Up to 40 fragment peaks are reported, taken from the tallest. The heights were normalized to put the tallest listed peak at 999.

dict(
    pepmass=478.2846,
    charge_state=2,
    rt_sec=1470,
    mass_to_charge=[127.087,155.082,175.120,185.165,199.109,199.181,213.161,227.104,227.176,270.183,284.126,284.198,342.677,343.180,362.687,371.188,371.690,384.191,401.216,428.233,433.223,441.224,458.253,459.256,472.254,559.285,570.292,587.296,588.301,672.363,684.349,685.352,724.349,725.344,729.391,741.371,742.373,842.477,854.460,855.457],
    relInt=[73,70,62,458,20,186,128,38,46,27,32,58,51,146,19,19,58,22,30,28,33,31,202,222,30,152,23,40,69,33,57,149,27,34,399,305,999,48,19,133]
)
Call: LLGLSAPER (confidence 0.99)
PTMs: none
Error: +5.0 ppm
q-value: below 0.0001
Residues whose order the peaks leave open: P7-E8
Annotated peaks:
y1+ 175.120
a2+ 199.181
b2+ 227.176
b3+ 284.198
y3-NH3+ 384.191
y3+ 401.216
y4+ 472.254
y5+ 559.285
y7+ 729.391
y8+ 842.477
Likely also present: VLGPEPWR/2 at m/z 477.27, with b2+ 213.161, b3+ 270.183, y3+ 458.253, y4+ 587.296, y5+ 684.349, y6+ 741.371, y7+ 854.460

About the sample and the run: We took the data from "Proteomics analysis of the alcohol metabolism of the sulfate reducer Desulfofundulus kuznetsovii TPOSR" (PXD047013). Sample from Desulfofundulus sp. TPOSR. Sample details: strain: TPOSR (DSM 110707); genome: GCF_011393055.1; material: cells; treatment: lactate (20 mM) as electron donor; time: mid-exponential phase. Protease: trypsin. Setup: Orbitrap Exploris 480, HCD.